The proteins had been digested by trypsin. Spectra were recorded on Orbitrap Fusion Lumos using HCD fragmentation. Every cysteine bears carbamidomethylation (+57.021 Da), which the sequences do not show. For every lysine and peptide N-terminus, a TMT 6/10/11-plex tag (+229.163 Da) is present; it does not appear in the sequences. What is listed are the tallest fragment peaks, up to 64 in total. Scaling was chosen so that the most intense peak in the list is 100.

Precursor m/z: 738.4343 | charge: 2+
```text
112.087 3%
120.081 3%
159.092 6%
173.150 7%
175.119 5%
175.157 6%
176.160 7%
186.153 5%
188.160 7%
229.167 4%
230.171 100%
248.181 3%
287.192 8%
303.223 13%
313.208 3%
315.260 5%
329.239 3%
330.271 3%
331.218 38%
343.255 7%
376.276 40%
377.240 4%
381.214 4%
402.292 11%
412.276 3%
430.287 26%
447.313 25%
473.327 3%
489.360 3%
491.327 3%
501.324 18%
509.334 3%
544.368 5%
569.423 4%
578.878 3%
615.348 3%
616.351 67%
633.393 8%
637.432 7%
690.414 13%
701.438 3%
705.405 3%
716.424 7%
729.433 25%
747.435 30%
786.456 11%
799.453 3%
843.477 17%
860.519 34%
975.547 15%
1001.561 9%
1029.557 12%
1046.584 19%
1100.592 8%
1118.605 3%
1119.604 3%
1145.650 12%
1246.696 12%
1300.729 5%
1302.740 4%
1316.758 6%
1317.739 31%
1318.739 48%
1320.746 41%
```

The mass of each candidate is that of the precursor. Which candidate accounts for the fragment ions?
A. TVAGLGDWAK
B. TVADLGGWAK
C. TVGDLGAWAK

Chosen: B (TVADLGGWAK).

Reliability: 99%
Identified fragments:
| m/z | ion |
|---|---|
| 230.171 | tag ion |
| 616.351 | b4 |
| 376.276 | y1 |
| 331.218 | b1 |
| 860.519 | y6 |
| 747.435 | y5 |
| 430.287 | b2 |
| 447.313 | y2 |
| 729.433 | b5 |
| 1046.584 | y8 |
| 501.324 | b3 |
| 843.477 | b7 |
| 975.547 | y7 |
| 303.223 | a1 |
| 690.414 | y4 |
| 1145.650 | y9 |
| 1029.557 | b8 |
| 402.292 | a2 |
| 786.456 | b6 |
| 1001.561 | a8 |
| 633.393 | y3 |
| 1100.592 | b9 |
| 159.092 | imm. W |
| 473.327 | a3 |
| 412.276 | b2-H2O |
| 701.438 | a5 |